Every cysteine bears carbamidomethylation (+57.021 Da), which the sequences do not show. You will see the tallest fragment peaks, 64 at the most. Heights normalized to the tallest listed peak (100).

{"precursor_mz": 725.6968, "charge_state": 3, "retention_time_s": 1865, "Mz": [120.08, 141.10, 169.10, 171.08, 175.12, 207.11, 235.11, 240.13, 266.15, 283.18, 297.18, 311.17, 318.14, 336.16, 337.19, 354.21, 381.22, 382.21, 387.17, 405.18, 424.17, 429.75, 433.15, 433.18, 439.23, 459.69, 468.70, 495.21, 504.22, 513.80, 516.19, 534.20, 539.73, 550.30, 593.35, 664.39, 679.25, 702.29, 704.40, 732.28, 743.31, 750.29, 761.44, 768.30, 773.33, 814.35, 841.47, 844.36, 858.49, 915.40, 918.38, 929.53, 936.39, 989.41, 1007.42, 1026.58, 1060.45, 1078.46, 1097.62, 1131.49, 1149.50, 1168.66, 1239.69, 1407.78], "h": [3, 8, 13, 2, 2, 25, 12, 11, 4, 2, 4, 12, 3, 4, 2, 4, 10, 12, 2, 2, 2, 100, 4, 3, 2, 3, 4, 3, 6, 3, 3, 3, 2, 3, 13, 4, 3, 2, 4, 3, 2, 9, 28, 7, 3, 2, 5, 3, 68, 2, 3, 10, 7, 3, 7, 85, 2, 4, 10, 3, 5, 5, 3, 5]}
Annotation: 175.12 (y1 +R); 593.35 (y5); 297.18 (y5(2+)); 761.44 (y7 +AP); 381.22 (y7(2+)); 858.49 (y8 +P); 429.75 (y8(2+)); 929.53 (y9 +A); 1026.58 (y10 +P); 513.80 (y10(2+)); 1097.62 (y11 +A); 1168.66 (y12 +A); 1239.69 (y13 +A); 1407.78 (y15 +PA); 704.40 (y15(2+)); 235.11 (b2 +SF); 336.16 (b3 +T); 768.30 (b8); 936.39 (b10 +PA); 1007.42 (b11 +A); 1078.46 (b12 +A); 1149.50 (b13 +A); 841.47 (y8-NH3); 318.14 (b3-H2O); 405.18 (b4-H2O); 679.25 (b7-H2O); 750.29 (b8-H2O); 918.38 (b10-H2O); 989.41 (b11-H2O); 1060.45 (b12-H2O); 1131.49 (b13-H2O); 207.11 (a2); 141.10 (int. AP-CO); 169.10 (int. AP); 240.13 (int. APA); 266.15 (int. PAP); 311.17 (int. APAA); 337.19 (int. APAP); 382.21 (int. PAAAA); 120.08 (imm F)
Leading candidate: SFTSGCGAPAAAAPAPAPPHLAR (confidence 0.70); or another sequence or form (confidence 0.30)
Observed mass: 2174.069 Da

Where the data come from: Protein digestion was performed with trypsin. The instrument used was Orbitrap Fusion.